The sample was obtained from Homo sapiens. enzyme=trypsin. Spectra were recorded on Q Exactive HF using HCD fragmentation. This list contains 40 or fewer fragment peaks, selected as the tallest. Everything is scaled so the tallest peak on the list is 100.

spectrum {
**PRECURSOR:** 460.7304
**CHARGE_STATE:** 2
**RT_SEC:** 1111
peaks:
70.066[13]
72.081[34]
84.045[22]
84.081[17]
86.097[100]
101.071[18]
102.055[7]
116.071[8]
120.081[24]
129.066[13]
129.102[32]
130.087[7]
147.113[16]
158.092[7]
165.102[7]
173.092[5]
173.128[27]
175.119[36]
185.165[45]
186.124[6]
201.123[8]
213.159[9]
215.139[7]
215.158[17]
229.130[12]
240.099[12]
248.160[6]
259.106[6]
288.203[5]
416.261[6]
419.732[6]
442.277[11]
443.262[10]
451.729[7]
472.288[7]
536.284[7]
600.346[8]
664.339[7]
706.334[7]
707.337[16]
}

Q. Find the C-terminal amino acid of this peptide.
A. It is arginine (R).

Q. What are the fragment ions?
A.
| m/z | ion |
|---|---|
| 84.05 | imm. Q-NH3 |
| 86.10 | imm. L/I |
| 101.07 | a1 |
| 158.09 | y1-NH3 |
| 175.12 | y1 |
| 229.13 | a2 |
| 240.10 | b2-NH3 |
| 288.20 | y2 |
| 451.73 | p-H2O++ |
| 472.29 | y4-CH4SO |
| 536.28 | y4 |
| 600.35 | y5-CH4SO |
| 664.34 | y5 |

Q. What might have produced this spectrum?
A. QQQTM[Oxidation]LR
Reliability: fairly confident, 85%